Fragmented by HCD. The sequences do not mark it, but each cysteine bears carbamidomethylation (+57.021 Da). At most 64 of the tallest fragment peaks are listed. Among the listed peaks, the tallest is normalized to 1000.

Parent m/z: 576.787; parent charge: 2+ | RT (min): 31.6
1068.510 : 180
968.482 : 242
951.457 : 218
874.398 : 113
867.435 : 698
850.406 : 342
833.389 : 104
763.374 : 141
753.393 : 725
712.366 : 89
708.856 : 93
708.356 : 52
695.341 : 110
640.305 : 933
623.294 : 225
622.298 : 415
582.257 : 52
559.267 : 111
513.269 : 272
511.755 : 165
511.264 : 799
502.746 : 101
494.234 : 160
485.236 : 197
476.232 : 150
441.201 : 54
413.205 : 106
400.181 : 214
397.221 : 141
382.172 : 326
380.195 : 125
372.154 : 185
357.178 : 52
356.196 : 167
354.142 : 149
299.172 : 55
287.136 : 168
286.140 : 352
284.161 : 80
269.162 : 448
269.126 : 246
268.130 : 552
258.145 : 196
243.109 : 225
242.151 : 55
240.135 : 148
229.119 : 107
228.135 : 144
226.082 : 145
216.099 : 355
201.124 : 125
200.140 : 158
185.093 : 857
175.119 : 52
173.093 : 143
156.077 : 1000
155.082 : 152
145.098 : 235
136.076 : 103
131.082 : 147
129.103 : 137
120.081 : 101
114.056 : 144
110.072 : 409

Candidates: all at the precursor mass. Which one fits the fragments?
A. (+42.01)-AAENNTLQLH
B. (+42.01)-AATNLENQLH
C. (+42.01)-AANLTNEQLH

(+42.01)-AATNLENQLH (B).

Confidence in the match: very strong, 99%
Fragment ions: 110.072 (H immonium); 114.056 (b1); 145.098 (int(AT-CO)); 155.082 (int(AT-H2O)); 156.077 (y1); 173.093 (int(AT)); 185.093 (b2); 200.140 (int(NL-CO)); 216.099 (int(TN)); 228.135 (int(NL)); 242.151 (int(QL)); 243.109 (int(NQ)); 258.145 (a3); 268.130 (b3-H2O); 269.126 (int(ATN-H2O)); 269.162 (y2); 286.140 (b3); 287.136 (int(ATN)); 354.142 (int(ENQ-H2O)); 356.196 (int(NQL)); 357.178 (int(NLE)); 372.154 (int(ENQ)); 380.195 (y3-NH3); 382.172 (b4-H2O); 397.221 (y3); 400.181 (b4); 476.232 (y8-NH3++); 485.236 (int(LENQ)); 494.234 (y4-NH3); 511.264 (y4); 511.755 (y9-NH3++); 513.269 (b5); 622.298 (y5-H2O); 640.305 (y5); 753.393 (y6); 850.406 (y7-NH3); 867.435 (y7); 951.457 (y8-NH3); 968.482 (y8)